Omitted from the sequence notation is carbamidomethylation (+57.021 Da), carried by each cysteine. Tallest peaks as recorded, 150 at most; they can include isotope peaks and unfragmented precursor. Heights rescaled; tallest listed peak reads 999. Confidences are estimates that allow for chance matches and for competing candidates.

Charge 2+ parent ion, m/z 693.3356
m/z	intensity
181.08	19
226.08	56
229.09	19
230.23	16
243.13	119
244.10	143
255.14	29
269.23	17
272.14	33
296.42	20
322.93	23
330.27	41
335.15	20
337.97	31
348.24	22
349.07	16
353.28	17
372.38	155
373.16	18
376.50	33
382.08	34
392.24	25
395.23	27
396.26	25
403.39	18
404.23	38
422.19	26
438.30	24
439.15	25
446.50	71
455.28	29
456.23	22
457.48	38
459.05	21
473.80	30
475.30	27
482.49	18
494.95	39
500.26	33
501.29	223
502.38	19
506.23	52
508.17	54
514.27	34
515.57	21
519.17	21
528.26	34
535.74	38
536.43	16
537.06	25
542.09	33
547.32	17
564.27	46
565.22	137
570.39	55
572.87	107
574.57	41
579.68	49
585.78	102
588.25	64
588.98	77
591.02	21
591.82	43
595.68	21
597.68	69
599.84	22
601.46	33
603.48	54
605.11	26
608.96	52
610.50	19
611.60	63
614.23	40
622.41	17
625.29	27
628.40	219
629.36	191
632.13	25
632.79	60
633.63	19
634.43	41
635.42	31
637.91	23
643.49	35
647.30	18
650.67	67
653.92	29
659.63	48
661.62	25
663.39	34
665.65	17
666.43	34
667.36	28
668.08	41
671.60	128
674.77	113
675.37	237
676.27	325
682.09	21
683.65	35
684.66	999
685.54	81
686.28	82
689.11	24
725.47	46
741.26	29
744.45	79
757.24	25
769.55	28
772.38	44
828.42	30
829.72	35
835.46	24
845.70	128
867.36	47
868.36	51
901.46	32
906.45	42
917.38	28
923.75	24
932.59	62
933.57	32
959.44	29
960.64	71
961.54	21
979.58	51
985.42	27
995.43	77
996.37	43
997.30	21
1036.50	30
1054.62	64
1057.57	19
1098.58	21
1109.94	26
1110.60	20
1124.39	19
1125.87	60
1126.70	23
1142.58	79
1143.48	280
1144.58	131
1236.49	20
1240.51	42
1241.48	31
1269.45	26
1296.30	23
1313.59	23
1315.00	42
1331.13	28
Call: QNPSNTNEEKPK - 99%
Share of listed intensity explained: 30% | Bond coverage: 7 of 11 | Protein match: WW domain-binding protein 4 (Wbp4, Q61048) | Protein positions: 275-286 | Species: Mus musculus
Peak assignments:
243.13 b2
244.10 y2
372.38 y3
501.29 y4
502.38 y4 isotope
625.29 b6-NH3
684.66 prec-H2O++
744.45 y6
845.70 y7
867.36 b8-H2O
868.36 b8-NH3
959.44 y8
1142.58 b10
1143.48 y10
1144.58 y10 isotope

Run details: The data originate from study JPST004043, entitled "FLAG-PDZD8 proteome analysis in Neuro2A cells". The sample comes from Mus musculus. The study identifies proteins that bind PDZD8 in mouse Neuro2A cells. FLAG-PDZD8 complexes were purified with anti-FLAG antibody from cells stably expressing FLAG-PDZD8 or a control vector, and peptides found in the control were subtracted from those in the FLAG-PDZD8 pull-down. Digestion was done with trypsin. Data were collected on LTQ Orbitrap. MS2 resolution: low (0.5 m/z tolerance).